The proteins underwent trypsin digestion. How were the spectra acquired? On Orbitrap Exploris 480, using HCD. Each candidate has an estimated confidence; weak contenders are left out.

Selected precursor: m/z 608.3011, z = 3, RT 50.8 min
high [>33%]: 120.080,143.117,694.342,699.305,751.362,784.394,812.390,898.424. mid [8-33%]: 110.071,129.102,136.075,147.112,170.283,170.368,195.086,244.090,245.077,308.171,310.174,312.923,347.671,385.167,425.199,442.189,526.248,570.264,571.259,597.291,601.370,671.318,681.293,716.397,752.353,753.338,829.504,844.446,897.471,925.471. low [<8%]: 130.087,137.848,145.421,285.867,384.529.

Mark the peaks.
147.112 [y1], 310.174 [y2], 425.199 [y3], 526.248 [y4], 597.291 [y5], 694.342 [y6], 347.671 [y6^2], 751.362 [y7], 898.424 [y8], 195.086 [b2], 308.171 [b3], 570.264 [b5], 699.305 [b6], 812.390 [b7], 925.471 [b8], 129.102 [y1-H2O], 130.087 [y1-NH3], 681.293 [b6-H2O], 784.394 [a7], 245.077 [int(DE)], 385.167 [int(PATD)], 110.071 [imm(H)], 120.080 [imm(F)], 136.075 [imm(Y)]

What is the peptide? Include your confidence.
HGLFDELIFGPATDYK, 99%

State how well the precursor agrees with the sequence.
The deviation from the calculated m/z of 608.3052 is -6.7 ppm.

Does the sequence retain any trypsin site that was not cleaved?
The peptide contains none.